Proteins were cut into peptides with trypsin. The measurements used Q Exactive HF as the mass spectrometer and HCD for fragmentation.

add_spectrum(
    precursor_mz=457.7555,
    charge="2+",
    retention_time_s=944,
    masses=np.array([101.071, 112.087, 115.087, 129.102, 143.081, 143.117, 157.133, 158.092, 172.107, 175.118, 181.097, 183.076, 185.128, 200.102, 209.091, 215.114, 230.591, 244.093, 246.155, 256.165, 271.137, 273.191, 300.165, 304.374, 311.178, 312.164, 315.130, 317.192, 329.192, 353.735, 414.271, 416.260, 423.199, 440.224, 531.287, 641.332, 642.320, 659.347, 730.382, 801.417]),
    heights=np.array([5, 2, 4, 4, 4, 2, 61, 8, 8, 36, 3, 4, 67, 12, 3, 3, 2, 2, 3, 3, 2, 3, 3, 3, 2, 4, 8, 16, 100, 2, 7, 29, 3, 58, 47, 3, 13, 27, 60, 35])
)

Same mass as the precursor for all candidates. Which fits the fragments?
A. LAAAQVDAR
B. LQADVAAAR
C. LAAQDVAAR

Answer: C, LAAQDVAAR.

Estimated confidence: confident
Annotated peaks:
  185.13 b2
  157.13 a2
  730.38 y7
  531.29 y5
  175.12 y1
  801.42 y8
  416.26 y4
  659.35 y6
  317.19 y3
  642.32 y6-NH3
  200.10 internal-AQ
  172.11 internal-AQ-CO
  315.13 internal-AQD
  158.09 y1-NH3
  101.07 Q immonium
  115.09 internal-AA-CO
  143.08 internal-AA
  246.16 y2
  641.33 y6-H2O
  300.17 y3-NH3
  256.17 b3
  112.09 R-NH3 immonium
  244.09 internal-QD